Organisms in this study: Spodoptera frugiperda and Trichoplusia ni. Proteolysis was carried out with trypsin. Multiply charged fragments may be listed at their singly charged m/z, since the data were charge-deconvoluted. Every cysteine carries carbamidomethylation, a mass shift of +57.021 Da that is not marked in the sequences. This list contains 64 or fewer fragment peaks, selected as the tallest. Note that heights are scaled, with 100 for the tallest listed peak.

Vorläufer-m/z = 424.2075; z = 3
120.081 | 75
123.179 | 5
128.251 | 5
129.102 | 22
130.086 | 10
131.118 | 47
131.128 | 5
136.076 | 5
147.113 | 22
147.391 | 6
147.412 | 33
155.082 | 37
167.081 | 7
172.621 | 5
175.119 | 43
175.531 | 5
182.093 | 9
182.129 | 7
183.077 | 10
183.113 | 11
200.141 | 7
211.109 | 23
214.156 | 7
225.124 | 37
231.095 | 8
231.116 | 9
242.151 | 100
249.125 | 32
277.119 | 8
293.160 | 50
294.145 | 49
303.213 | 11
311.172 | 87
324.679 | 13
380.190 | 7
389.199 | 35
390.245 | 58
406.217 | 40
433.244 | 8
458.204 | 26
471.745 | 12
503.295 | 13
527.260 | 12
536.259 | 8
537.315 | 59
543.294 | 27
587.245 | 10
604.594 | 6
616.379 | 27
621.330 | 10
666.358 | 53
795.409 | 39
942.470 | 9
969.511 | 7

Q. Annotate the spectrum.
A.
mz,ion
120.081,immonium F
175.119,y1
182.093,b2-H2O
183.077,b2-NH3
303.213,y2
324.679,y5-H2O++
389.199,y6-H2O++
390.245,y3
458.204,b4-H2O
527.260,y8-H2O++
536.259,y8++
537.315,y4
587.245,b5-H2O
666.358,y5
795.409,y6
942.470,y7

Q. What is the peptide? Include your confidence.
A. QAEFEEFSKR [firm, 99%]